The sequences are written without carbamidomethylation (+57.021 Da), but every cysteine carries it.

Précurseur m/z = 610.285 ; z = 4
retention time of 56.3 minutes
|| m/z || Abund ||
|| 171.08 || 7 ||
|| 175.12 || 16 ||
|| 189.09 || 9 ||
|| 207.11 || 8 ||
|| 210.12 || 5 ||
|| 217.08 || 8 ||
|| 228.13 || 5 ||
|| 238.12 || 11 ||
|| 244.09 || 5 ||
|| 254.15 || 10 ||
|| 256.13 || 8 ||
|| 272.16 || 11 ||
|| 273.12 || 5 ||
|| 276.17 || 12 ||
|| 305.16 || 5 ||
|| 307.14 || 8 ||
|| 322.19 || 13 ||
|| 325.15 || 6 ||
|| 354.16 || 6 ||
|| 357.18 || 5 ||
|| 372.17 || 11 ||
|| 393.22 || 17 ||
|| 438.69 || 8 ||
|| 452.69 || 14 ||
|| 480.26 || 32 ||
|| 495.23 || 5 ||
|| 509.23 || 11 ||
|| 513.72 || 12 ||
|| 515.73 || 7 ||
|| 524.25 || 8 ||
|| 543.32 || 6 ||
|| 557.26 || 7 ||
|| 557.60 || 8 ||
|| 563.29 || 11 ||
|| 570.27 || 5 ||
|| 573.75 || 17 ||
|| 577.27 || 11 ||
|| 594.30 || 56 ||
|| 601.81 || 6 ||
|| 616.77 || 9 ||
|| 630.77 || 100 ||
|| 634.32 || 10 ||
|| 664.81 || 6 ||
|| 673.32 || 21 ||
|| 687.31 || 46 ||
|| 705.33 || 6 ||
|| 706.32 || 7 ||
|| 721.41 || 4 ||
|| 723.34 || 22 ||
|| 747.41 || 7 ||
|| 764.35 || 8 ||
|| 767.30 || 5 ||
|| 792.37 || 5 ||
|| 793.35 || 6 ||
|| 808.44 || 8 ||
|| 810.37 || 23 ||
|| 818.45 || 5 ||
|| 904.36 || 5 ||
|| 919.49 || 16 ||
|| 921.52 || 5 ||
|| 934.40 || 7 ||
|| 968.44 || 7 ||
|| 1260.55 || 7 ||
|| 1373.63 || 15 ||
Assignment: SFHHEEHLENIPGTSENSAFR - very high, 99%
Mods: none; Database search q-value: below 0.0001; Protein: Bone morphogenetic protein 4 (BMP4, P12644); Protein's organism: Homo sapiens; Neutral mass: 2437.111 Da; Order taken from the database: S1-H3, L8-E9
Annotated peaks: {"internal TS-H2O": 171.08, "y1": 175.12, "internal TS": 189.09, "a2": 207.11, "internal SE": 217.08, "internal NI": 228.13, "internal PGT-H2O": 238.12, "internal EN": 244.09, "internal PGT": 256.13, "y2-NH3": 305.16, "y2": 322.19, "b3-H2O": 354.16, "internal LEN": 357.18, "b3": 372.17, "y3": 393.22, "b7²⁺": 452.69, "y4": 480.26, "b4": 509.23, "y10-H2O²⁺": 524.25, "b9²⁺": 573.75, "y5-NH3": 577.27, "y5": 594.30, "b10²⁺": 630.77, "b11²⁺": 687.31, "y6-H2O": 705.33, "b19³⁺": 706.32, "y6": 723.34, "b13²⁺": 764.35, "b6": 767.30, "y7-H2O": 792.37, "y7-NH3": 793.35, "y7": 810.37, "y9": 968.44, "b10": 1260.55, "b11": 1373.63}

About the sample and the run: Taxonomy: Homo sapiens. The peptides come from proteins digested with trypsin. Instrument: Q Exactive Plus, HCD.